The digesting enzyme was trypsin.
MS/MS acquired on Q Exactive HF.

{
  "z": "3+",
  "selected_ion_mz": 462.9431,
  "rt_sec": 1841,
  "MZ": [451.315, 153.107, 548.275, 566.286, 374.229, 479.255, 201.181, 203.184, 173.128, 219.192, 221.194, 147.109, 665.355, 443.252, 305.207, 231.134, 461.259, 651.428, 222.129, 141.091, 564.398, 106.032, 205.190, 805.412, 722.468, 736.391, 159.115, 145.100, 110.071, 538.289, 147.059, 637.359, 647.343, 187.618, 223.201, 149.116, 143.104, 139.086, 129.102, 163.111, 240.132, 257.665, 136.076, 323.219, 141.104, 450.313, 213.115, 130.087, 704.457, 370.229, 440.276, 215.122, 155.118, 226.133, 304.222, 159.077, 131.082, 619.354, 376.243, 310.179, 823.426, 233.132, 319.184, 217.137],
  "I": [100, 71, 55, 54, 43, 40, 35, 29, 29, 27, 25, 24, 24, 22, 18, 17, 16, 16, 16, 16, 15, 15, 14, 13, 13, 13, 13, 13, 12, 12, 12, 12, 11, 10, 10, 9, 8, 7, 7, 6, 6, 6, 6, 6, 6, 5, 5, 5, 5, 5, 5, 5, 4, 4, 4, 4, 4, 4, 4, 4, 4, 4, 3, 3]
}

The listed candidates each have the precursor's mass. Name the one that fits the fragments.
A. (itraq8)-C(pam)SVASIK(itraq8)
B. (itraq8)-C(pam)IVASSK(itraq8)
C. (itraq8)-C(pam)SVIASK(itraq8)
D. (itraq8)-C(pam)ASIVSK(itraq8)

A.

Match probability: 90%
Assigned peaks:
y1	451.315
y2	564.398
y3	651.428
y4	722.468
b1	479.255
b2	566.286
b3	665.355
b4	736.391
b5	823.426
y4-H2O	704.457
b2-H2O	548.275
b3-H2O	647.343
b5-H2O	805.412
a2	538.289
a3	637.359